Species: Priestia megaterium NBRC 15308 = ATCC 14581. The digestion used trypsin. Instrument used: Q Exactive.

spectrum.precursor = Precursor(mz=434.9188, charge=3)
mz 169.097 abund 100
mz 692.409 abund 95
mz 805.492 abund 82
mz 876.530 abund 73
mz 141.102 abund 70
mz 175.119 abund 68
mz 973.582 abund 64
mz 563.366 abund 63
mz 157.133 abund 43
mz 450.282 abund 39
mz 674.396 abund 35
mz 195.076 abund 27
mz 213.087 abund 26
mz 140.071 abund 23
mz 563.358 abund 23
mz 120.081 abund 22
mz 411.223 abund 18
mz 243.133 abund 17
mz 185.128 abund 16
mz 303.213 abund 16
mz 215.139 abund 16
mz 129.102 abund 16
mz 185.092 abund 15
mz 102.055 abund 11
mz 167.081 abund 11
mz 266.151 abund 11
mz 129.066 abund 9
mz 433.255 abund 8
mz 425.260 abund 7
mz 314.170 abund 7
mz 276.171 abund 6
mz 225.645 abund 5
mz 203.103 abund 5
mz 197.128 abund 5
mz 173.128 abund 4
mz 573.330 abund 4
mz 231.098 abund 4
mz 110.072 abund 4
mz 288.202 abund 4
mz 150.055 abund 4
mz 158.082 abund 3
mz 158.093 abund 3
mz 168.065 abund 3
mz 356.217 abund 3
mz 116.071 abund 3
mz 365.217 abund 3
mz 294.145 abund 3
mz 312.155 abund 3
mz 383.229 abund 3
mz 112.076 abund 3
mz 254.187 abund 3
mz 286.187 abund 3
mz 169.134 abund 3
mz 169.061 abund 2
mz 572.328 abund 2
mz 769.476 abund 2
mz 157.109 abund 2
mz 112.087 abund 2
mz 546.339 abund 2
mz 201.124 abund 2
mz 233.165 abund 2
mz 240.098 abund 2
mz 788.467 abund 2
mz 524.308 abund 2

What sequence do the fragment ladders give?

A precursor at m/z 434.9188 with charge 3+ means a neutral mass of 1301.735 Da.

y ladder (C-terminus first), start = water + proton (19.018):
y1 175.119: +156.101 = R
y2 303.213: +128.094 = K
y3 450.282: +147.069 = F
y4 563.366: +113.084 = L/I
y5 692.409: +129.043 = E
y6 805.492: +113.083 = L/I
y7 876.530: +71.038 = A
y8 973.582: +97.052 = P
From the final y ion to the full peptide (MH+): 329.16 = an unread stretch

Combined: (329.16 Da)PALELFKR. These steps give only the mass of each gap. Leu and Ile weigh the same, so both are written L.

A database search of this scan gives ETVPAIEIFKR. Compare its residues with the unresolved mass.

ETV weighs 329.159, for the gap of 329.16.
Whole peptide: calculated 1301.734 Da, measured 1301.735.

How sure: 99%
Peak identities:
* 169.097 = internal PA
* 692.409 = y5
* 805.492 = y6
* 876.530 = y7
* 141.102 = internal PA-CO
* 175.119 = y1
* 973.582 = y8
* 563.366 = y4
* 157.133 = internal AI-CO
* 450.282 = y3
* 674.396 = y5-H2O
* 213.087 = b2-H2O
* 120.081 = Imm-F
* 411.223 = internal PAIE
* 243.133 = internal IE
* 185.128 = internal AI
* 303.213 = y2
* 215.139 = internal IE-CO
* 102.055 = a1
* 433.255 = y3-NH3
* 314.170 = internal AIE
* 276.171 = internal FK
* 225.645 = y3++
* 203.103 = a2
* 197.128 = internal VP
* 173.128 = internal TV-CO
* 231.098 = b2
* 158.093 = y1-NH3
* 356.217 = internal IEI
* 312.155 = b3-H2O
* 286.187 = y2-NH3
* 169.134 = internal VP-CO
* 157.109 = y1-H2O
* 112.087 = Imm-R-NH3
* 546.339 = y4-NH3
* 201.124 = internal TV
* 788.467 = y6-NH3
* 524.308 = internal PAIEI